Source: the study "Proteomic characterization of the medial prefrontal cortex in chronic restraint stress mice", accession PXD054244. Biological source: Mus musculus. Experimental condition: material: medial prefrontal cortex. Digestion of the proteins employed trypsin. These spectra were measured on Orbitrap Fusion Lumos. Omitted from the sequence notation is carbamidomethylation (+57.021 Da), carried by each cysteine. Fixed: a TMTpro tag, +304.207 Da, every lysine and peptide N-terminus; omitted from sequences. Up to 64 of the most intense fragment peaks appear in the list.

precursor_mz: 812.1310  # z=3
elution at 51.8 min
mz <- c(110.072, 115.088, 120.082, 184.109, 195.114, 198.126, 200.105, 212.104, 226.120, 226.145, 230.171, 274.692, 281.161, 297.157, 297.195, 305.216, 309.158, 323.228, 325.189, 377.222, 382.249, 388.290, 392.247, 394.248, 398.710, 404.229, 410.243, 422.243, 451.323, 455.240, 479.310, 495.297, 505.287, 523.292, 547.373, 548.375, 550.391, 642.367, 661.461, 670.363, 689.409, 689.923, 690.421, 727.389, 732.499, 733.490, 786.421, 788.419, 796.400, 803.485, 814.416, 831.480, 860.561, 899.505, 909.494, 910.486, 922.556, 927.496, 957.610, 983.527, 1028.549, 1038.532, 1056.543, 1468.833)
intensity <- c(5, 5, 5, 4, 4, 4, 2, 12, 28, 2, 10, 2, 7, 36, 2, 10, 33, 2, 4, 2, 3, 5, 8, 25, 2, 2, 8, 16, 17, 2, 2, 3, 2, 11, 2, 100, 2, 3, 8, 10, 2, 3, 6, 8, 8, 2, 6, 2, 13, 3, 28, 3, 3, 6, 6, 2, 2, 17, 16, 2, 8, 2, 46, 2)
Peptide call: SMFGSLEPPNIPQALPK (0.99)
Mods: only the fixed ones; Molecular formula: C99[13C]14H182N22[15N]4O30S; Monoisotopic mass: 2433.3587 Da; Mass error: +5.1 ppm; Observed mass: 2433.371 Da
Peak identities: 120.082 = imm(F) | 184.109 = int(PN-28) | 195.114 = int(PP) | 198.126 = int(PQ-28) | 200.105 = int(QA) | 212.104 = int(PN) | 226.120 = int(PQ) | 274.692 = y2(2+) | 297.157 = int(PQA) | 305.216 = whole tag | 309.158 = int(PPN) | 325.189 = int(PNI) | 392.247 = b1 | 410.243 = int(IPQA) | 422.243 = int(PPNI) | 451.323 = y1 | 479.310 = y6(2+) | 495.297 = a2 | 505.287 = b2-18 | 523.292 = b2 | 548.375 = y2 | 642.367 = a3 | 661.461 = y3 | 670.363 = b3 | 689.923 = y10(2+) | 727.389 = b4 | 732.499 = y4 | 786.421 = a5 | 796.400 = b5-18 | 814.416 = b5 | 860.561 = y5 | 899.505 = a6 | 909.494 = b6-18 | 927.496 = b6 | 957.610 = y6 | 1028.549 = a7 | 1038.532 = b7-18 | 1056.543 = b7